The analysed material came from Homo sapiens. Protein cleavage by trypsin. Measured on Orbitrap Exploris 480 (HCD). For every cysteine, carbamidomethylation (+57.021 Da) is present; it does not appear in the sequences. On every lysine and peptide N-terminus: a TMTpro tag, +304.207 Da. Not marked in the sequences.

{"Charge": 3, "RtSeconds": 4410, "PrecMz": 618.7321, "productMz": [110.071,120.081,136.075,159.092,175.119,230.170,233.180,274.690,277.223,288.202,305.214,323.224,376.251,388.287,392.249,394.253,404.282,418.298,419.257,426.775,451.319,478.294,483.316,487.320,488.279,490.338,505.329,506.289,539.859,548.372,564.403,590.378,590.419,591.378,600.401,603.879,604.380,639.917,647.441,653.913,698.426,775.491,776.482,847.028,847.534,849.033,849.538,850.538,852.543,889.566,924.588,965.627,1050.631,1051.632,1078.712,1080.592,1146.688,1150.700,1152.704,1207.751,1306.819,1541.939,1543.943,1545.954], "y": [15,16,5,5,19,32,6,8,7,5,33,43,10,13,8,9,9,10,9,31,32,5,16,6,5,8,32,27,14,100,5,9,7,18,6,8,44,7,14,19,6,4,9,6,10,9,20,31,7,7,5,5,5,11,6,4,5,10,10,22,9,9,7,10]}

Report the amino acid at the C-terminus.
Lysine, written K.

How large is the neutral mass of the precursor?
That works out to 1853.174 Da: (m/z − 1.00728) × 3.

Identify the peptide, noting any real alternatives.
KDLLEVPK
Estimated probability: 99%

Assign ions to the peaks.
* 451.319 = y1
* 548.372 = y2
* 274.690 = y2²⁺
* 647.441 = y3
* 776.482 = y4
* 889.566 = y5
* 852.543 = b2
* 426.775 = b2²⁺
* 965.627 = b3
* 483.316 = b3²⁺
* 1078.712 = b4
* 539.859 = b4²⁺
* 1207.751 = b5
* 604.380 = b5²⁺
* 1306.819 = b6
* 653.913 = b6²⁺
* 305.214 = cleaved tag